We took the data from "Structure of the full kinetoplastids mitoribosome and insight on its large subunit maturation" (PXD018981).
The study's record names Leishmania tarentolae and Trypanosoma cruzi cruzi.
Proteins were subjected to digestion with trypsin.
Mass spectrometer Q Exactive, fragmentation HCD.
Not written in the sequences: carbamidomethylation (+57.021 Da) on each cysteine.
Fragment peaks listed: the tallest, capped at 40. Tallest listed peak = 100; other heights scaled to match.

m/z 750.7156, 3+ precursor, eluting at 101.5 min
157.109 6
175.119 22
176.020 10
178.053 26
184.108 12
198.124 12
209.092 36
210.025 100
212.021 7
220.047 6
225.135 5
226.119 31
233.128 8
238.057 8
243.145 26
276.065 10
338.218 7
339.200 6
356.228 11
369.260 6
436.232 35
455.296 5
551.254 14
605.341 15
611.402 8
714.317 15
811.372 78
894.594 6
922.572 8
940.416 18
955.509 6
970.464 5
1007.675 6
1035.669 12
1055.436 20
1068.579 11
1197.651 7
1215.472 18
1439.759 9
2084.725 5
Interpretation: NKLVRPTLLCDEPYDFNR, almost certain
Modified residues: only the fixed ones
Precursor error: -0.6 ppm
Explained intensity: 57%
Cleavages seen: 13 of 17
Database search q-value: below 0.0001
Taxon: Leishmania tarentolae
Measured neutral mass: 2249.125 Da
Peak identities:
157.109 6 y1-18
175.119 22 y1
176.020 10 unknown
178.053 26 unknown
184.108 12 unknown
198.124 12 unknown
209.092 36 unknown
210.025 100 unknown
212.021 7 unknown
220.047 6 unknown
225.135 5 b2-18
226.119 31 b2-17
233.128 8 unknown
238.057 8 unknown
243.145 26 b2
276.065 10 int. CD
338.218 7 b3-18
339.200 6 b3-17
356.228 11 b3
369.260 6 int. LVR
436.232 35 y3
455.296 5 b4
551.254 14 y4
605.341 15 unknown
611.402 8 b5
714.317 15 y5
811.372 78 y6
894.594 6 unknown
922.572 8 b8
940.416 18 y7
955.509 6 unknown
970.464 5 unknown
1007.675 6 a9
1035.669 12 b9
1055.436 20 y8
1068.579 11 unknown
1197.651 7 unknown
1215.472 18 y9
1439.759 9 b12
2084.725 5 unknown